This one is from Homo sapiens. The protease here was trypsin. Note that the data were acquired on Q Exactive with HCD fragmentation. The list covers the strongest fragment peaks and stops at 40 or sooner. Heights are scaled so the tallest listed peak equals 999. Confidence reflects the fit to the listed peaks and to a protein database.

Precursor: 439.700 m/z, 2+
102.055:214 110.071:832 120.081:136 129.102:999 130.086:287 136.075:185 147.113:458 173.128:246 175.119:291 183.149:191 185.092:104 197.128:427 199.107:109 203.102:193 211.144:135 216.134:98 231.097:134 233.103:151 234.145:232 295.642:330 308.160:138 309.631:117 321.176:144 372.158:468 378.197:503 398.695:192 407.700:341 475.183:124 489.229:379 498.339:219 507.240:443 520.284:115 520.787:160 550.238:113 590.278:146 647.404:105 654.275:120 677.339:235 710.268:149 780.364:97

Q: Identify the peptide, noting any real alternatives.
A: (pyro)-QLM(ox)EGSSK
Match confidence: high

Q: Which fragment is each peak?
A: imm E 102.055, y1-H2O 129.102, y1-NH3 130.086, y1 147.113, a2 197.128, y2-H2O 216.134, y2 234.145, b3-CH4SO 308.160, y3 321.176, b3 372.158, y4 378.197, parent-CH4SO^2 407.700, y5-H2O 489.229, y5 507.240, y6-CH4SO 590.278, y6 654.275

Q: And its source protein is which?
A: 3-hydroxyisobutyryl-CoA hydrolase, mitochondrial (HIBCH, Q6NVY1), residues 313 to 320.

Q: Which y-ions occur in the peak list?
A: y1, y2, y3, y4, y5 and y6.